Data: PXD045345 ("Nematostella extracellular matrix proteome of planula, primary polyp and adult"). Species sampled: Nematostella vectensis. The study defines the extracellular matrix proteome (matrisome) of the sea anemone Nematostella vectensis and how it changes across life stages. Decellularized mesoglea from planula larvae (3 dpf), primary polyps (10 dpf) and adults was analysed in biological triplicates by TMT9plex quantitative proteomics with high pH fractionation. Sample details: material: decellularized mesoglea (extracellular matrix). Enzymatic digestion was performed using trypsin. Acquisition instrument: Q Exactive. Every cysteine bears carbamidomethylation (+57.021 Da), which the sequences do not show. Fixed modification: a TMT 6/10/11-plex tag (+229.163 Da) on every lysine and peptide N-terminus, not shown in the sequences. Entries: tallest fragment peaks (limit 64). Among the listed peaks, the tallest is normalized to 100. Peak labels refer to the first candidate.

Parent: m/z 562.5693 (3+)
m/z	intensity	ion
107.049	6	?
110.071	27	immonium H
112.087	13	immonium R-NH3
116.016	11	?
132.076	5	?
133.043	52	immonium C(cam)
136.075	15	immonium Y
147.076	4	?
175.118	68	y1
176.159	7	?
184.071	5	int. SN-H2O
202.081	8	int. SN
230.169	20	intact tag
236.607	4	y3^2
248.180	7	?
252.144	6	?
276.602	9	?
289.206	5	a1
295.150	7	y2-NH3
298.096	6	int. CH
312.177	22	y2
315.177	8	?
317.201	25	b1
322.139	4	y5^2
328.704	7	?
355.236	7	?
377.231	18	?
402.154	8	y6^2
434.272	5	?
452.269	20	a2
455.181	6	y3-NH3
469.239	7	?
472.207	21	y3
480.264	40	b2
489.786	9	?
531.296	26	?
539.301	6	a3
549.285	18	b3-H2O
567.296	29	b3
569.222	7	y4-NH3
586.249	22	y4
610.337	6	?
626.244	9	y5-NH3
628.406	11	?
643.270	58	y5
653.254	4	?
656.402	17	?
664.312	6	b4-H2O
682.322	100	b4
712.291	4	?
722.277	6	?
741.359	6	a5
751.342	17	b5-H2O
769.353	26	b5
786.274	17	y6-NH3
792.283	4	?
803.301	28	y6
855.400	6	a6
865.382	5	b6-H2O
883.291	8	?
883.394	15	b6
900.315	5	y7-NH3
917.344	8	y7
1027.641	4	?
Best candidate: SYSDSNCGNCHR
Posterior probability: 99%
Modifications: only the fixed ones
Calculated monoisotopic mass: 1684.6885 Da
Error: -1.4 ppm
Share of listed intensity explained: 79%
Bond coverage: 11 of 11
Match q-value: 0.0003
Protein's organism: Nematostella vectensis
Neutral mass: 1684.686 Da
Order not shown by the fragments: none